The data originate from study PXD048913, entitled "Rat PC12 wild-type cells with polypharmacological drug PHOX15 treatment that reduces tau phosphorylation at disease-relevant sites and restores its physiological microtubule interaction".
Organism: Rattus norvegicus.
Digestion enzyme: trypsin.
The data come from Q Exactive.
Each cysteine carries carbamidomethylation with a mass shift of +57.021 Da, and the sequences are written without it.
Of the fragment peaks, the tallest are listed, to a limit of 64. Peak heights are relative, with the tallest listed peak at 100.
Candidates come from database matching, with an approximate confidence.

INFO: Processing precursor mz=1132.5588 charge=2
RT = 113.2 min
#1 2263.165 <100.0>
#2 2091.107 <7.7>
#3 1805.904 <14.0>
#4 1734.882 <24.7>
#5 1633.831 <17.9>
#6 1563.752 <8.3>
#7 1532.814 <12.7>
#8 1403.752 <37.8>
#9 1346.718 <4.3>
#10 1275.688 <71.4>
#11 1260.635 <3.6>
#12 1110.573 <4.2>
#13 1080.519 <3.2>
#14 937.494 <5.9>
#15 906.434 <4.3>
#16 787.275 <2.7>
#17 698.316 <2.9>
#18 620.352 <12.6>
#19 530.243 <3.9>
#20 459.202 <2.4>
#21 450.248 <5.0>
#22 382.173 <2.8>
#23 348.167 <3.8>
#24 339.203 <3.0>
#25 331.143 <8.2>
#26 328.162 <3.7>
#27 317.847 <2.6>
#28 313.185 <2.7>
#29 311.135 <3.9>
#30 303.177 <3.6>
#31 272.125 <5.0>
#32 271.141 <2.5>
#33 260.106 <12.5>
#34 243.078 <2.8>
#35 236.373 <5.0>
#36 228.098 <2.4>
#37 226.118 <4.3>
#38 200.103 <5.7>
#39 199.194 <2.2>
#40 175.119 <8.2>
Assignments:
- y1, 175.119
- y2, 303.177
- y3, 450.248
- y5, 620.352
- y8, 937.494
- y11, 1275.688
- y12, 1346.718
- y13, 1403.752
- y15, 1633.831
- y16, 1734.882
- y17, 1805.904
- b2, 260.106
- b3, 331.143
- b4, 459.202
- b5, 530.243
- b2-NH3, 243.078
- internal-QA, 200.103
- internal-PQ, 226.118
- internal-AQA, 271.141
- internal-QAQ, 328.162
- internal-PQL, 339.203
Interpretation: MQAQATTEGAPQLSMVGLFQR, near certain, 99%
PTMs: none; Formula: C96H158N28O31S2; Theoretical neutral mass: 2263.1089 Da; Explained intensity: 59%; Backbone bonds with an ion: 13 of 20; Source protein: Mitochondrial adenyl nucleotide antiporter SLC25A24 (Slc25a24, B1WC67); Protein positions: 411-431; Organism: Rattus norvegicus; Observed mass: 2263.103 Da; Residues the ladder does not order: M1-Q2, T7-E8, P11-L13, S14-V16, G17-L18